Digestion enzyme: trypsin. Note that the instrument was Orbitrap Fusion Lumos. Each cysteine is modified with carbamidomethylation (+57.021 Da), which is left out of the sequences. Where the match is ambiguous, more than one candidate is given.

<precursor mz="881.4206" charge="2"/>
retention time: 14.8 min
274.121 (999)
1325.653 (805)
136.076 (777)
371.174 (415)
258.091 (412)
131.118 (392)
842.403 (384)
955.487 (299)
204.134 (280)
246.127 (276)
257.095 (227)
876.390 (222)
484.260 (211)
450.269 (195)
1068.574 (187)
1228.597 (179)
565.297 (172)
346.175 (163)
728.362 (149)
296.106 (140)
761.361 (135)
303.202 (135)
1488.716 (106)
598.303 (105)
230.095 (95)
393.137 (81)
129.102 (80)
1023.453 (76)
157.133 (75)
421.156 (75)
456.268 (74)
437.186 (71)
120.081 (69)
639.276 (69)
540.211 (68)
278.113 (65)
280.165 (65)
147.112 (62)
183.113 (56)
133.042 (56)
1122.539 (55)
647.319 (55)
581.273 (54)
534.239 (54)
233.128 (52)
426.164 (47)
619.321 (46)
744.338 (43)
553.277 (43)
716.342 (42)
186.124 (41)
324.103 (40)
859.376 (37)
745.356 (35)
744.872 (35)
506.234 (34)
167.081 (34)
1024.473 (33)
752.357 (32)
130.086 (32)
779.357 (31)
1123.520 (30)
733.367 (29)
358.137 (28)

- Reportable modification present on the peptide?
  No modifications to list.

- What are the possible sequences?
  LCYPCLINYDFVGK
How sure: very high

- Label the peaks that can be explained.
  274.121 is b2, 1325.653 is y11, 136.076 is immonium Y, 371.174 is int PCL, 258.091 is int PC, 842.403 is y7, 955.487 is y8, 204.134 is y2, 246.127 is a2, 484.260 is int PCLI, 450.269 is y4, 1068.574 is y9, 1228.597 is y10, 565.297 is y5, 728.362 is y6, 296.106 is int CY-CO, 761.361 is int PCLINY, 303.202 is y3, 1488.716 is y12, 598.303 is int PCLIN, 230.095 is int PC-CO, 393.137 is int NYD, 129.102 is y1-H2O, 421.156 is int CYP, 437.186 is b3, 120.081 is immonium F, 540.211 is int NYDF, 278.113 is int NY, 147.112 is y1, 133.042 is immonium C(cam), 534.239 is b4, 426.164 is int YDF, 186.124 is y2-H2O, 324.103 is int CY, 130.086 is y1-NH3

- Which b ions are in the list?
  b2, b3 and b4.

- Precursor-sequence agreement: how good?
  Taking 881.4206 as the calculated m/z, the error equals 0.0 ppm.